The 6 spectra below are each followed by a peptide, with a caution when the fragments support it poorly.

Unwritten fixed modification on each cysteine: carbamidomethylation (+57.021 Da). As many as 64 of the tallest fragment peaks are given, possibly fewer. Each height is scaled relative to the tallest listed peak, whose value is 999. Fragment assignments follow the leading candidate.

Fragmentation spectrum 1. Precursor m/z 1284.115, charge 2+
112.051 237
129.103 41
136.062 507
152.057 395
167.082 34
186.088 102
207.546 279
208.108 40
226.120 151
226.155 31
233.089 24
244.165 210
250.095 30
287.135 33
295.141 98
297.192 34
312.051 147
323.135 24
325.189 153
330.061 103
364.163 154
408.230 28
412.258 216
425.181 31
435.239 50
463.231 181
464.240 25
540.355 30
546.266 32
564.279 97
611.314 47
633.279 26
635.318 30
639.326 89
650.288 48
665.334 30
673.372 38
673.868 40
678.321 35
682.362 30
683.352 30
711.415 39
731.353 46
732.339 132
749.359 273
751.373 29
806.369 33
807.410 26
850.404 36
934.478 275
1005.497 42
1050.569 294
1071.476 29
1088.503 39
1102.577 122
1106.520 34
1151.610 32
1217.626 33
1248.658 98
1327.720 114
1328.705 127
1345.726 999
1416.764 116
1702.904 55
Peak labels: y13 at 1345.726 | y10 at 1050.569 | y4 at 412.258 | y2 at 244.165 | internal PQV at 325.189 | y13-NH3 at 1328.705 | y14 at 1416.764 | y13-H2O at 1327.720 | b2 at 186.088 | y12 at 1248.658 | internal PNQGNK at 639.326 | y17 at 1702.904 | internal PQVTNA at 611.314 | y1-H2O at 129.103 | y13²⁺+i at 673.868 | y7 at 711.415 | y13²⁺ at 673.372 | y3-H2O at 297.192 | b3 at 287.135 | y11 at 1151.610 | y2-H2O at 226.155 | internal PPTPNQ at 635.318 | y5 at 540.355
Proposed sequence: NATSS[+79.9663]PQVTNAAPPTPNQGNKPAPK (prob. 50%); NATS[+79.9663]SPQVTNAAPPTPNQGNKPAPK (prob. 40%); NATSSPQVT[+79.9663]NAAPPTPNQGNKPAPK (prob. 5%)
Organism: Neurospora crassa
Observed mass: 2566.215 Da

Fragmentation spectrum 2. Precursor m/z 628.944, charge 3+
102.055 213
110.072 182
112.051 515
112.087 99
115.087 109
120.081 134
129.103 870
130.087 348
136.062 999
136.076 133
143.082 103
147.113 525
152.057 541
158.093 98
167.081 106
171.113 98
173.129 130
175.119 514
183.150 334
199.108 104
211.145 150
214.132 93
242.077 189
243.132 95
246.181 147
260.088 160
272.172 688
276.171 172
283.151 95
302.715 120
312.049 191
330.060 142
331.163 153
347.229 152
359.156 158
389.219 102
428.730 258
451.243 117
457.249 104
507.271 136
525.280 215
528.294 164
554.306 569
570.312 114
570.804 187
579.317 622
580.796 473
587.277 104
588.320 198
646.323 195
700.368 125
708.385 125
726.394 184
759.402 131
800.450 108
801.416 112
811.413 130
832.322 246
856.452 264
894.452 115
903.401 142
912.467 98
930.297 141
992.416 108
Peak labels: y1-H2O at 129.103 | y1 at 147.113 | y1-NH3 at 130.087 | y8 at 856.452 | y8²⁺ at 428.730 | b8-H3PO4 at 832.322 | Imm-E at 102.055 | y6 at 646.323 | b8 at 930.297 | y7 at 759.402 | y4 at 389.219 | Imm-R-NH3 at 112.087
Proposed sequence: S[+79.9663]MRDSSEGVPLEQNAGK (prob. 40%); SMRDS[+79.9663]SEGVPLEQNAGK (prob. 25%); SMRDSS[+79.9663]EGVPLEQNAGK (prob. 25%)
Organism: Neurospora crassa
Observed mass: 1883.810 Da

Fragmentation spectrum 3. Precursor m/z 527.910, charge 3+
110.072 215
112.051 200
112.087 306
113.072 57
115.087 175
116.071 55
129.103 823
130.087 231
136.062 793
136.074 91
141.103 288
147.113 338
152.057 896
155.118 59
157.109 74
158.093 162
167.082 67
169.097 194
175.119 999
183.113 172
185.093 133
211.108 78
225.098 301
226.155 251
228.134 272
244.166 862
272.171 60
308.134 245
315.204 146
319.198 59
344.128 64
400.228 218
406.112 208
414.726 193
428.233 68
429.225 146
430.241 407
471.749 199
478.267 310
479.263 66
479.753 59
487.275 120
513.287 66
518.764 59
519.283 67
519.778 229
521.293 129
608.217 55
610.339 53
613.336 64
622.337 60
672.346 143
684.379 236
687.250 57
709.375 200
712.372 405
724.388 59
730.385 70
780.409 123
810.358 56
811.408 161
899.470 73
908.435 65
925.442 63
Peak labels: y1-H2O at 129.103 | y1 at 147.113 | b2 at 225.098 | b3-H3PO4 at 308.134 | y1-NH3 at 130.087 | Imm-H at 110.072 | b3 at 406.112 | y7 at 709.375 | y5 at 521.293 | y8 at 780.409 | b6-H2O²⁺ at 344.128 | y6 at 622.337 | y3 at 319.198 | b6-H2O at 687.250
Proposed sequence: SHT[+79.9663]PTTPASTTTTAK (prob. 90%)
Bonds covered: 8 of 14
Organism: Neurospora crassa
Observed mass: 1580.708 Da

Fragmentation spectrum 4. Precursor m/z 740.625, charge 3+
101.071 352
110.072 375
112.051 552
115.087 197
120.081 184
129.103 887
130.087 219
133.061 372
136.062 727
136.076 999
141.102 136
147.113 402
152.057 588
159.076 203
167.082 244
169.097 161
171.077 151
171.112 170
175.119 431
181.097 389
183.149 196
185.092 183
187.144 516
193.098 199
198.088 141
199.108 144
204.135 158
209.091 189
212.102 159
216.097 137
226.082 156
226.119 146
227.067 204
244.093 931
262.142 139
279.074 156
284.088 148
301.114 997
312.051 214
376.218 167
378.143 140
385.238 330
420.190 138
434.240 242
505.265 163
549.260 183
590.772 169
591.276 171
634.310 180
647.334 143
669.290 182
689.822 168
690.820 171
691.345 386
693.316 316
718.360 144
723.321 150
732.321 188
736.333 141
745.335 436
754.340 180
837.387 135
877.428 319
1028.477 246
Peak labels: b3 at 301.114 | b2 at 244.093 | y1 at 175.119 | Imm-H at 110.072 | Imm-Q at 101.071 | y7 at 693.316 | y10 at 1028.477 | y4 at 434.240 | b2-NH3 at 227.067 | Imm-F at 120.081 | y5 at 549.260 | b2-H2O at 226.082 | b3-NH3 at 284.088 | a2 at 216.097
Proposed sequence: DQGFPT[+79.9663]PTTS[+79.9663]PTHGSDTSAR (prob. 40%); DQGFPTPTT[+79.9663]S[+79.9663]PTHGSDTSAR (prob. 15%); DQGFPTPT[+79.9663]TS[+79.9663]PTHGSDTSAR (prob. 10%); DQGFPT[+79.9663]PT[+79.9663]TSPTHGSDTSAR (prob. 10%); other (prob. 25%)
Observed mass: 2218.853 Da

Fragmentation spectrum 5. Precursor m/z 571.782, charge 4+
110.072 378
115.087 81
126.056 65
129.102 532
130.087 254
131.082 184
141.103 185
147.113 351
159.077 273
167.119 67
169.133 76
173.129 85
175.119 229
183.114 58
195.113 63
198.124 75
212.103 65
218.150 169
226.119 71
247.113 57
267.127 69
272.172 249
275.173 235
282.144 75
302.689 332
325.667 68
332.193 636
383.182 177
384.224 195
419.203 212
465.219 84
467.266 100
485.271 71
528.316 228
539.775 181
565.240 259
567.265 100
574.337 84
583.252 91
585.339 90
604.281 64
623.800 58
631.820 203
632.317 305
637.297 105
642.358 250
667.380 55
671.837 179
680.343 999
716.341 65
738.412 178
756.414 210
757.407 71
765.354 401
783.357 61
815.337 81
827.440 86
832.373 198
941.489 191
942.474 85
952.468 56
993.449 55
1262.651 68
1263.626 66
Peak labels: y15²⁺ at 680.343 | y4 at 332.193 | y1-H2O at 129.102 | b7-H2O at 765.354 | Imm-H at 110.072 | y1 at 147.113 | y14²⁺+i at 632.317 | internal SA at 159.077 | b5-H2O at 565.240 | y1-NH3 at 130.087 | y8 at 642.358 | y3 at 275.173 | y6 at 528.316 | internal PPSH at 419.203 | y9 at 756.414 | y14²⁺ at 631.820 | b4-H3PO4 at 384.224 | y11 at 941.489 | internal SA-CO at 131.082 | y12²⁺ at 539.775 | y15-NH3²⁺ at 671.837 | b7-H2O²⁺ at 383.182 | y2 at 218.150 | b17³⁺ at 567.265 | b5 at 583.252 | y7 at 585.339 | y10 at 827.440 | b2-H3PO4 at 198.124 | internal PPS at 282.144 | b5-H3PO4 at 485.271 | internal PP-CO at 167.119 | internal GGP at 212.103 | internal PP at 195.113 | b7 at 783.357
Proposed sequence: KS[+79.9663]SVTISAAPPSHNANGGPVGGAK (prob. 55%); KSS[+79.9663]VTISAAPPSHNANGGPVGGAK (prob. 40%)
Organism: Neurospora crassa
Observed mass: 2283.099 Da

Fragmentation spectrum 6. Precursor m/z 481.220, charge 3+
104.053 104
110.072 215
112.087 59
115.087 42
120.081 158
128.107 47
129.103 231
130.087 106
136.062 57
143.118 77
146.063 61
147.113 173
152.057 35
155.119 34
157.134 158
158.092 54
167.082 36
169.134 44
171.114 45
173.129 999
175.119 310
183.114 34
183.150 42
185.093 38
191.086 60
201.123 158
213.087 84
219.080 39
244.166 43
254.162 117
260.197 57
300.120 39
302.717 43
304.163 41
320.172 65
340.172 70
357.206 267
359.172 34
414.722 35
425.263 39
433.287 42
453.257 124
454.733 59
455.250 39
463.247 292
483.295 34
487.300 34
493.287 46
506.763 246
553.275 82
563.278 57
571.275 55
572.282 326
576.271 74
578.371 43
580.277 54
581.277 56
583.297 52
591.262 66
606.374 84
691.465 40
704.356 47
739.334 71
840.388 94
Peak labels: y1 at 175.119 | Imm-H at 110.072 | Imm-F at 120.081 | a2 at 157.134 | y8 at 840.388 | y5 at 553.275 | y7 at 739.334 | Imm-R-NH3 at 112.087 | y11-H3PO4²⁺ at 580.277 | y1-NH3 at 158.092
Proposed sequence: ALS[+79.9663]IHTGEGSSFR (prob. 85%); other (prob. 15%)
Bonds covered: 4 of 12
Organism: Neurospora crassa
Observed mass: 1440.638 Da

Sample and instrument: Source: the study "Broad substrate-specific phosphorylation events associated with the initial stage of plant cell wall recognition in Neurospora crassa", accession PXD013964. Species of origin: Neurospora crassa. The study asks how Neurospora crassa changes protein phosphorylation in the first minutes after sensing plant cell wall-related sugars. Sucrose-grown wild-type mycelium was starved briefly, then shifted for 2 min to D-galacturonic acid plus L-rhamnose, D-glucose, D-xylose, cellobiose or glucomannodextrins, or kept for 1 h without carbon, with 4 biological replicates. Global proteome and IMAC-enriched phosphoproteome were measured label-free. Proteins were digested with trypsin. Instrument for these spectra: Q Exactive.